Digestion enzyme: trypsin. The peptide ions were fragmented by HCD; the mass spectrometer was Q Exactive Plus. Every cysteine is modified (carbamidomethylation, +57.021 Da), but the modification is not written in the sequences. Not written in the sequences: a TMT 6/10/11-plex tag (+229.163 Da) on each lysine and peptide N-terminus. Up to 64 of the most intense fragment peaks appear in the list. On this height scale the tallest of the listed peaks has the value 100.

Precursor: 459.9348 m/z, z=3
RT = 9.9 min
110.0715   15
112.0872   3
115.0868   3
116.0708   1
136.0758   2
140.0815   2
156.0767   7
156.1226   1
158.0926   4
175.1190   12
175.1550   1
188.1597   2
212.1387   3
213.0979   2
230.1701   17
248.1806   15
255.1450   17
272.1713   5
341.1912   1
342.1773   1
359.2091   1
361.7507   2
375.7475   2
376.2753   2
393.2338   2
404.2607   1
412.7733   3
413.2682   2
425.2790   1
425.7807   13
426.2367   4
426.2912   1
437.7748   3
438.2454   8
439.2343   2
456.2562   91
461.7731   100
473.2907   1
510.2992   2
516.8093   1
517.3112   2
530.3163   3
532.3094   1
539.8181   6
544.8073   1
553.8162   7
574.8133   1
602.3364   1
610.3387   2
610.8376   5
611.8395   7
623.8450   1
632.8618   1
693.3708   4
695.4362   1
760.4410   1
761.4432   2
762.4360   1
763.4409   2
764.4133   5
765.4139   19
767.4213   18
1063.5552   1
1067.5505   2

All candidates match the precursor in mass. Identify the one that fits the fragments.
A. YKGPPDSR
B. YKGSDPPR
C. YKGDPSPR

C, sequence YKGDPSPR. Per candidate, the matched b and y ions number 5 for A, 7 for B and 10 for C.

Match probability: 0.99
Peaks accounted for: 112.0872 immonium R-NH3 | 136.0758 immonium Y | 158.0926 y1-NH3 | 175.1190 y1 | 230.1701 tag ion | 255.1450 y2-NH3 | 272.1713 y2 | 341.1912 y3-H2O | 342.1773 y3-NH3 | 375.7475 b2²⁺ | 393.2338 b1 | 404.2607 b3²⁺ | 438.2454 y4-H2O | 439.2343 y4-NH3 | 456.2562 y4 | 461.7731 b4²⁺ | 510.2992 b5²⁺ | 530.3163 int(KGD) | 544.8073 b6-H2O²⁺ | 553.8162 b6²⁺ | 602.3364 b7²⁺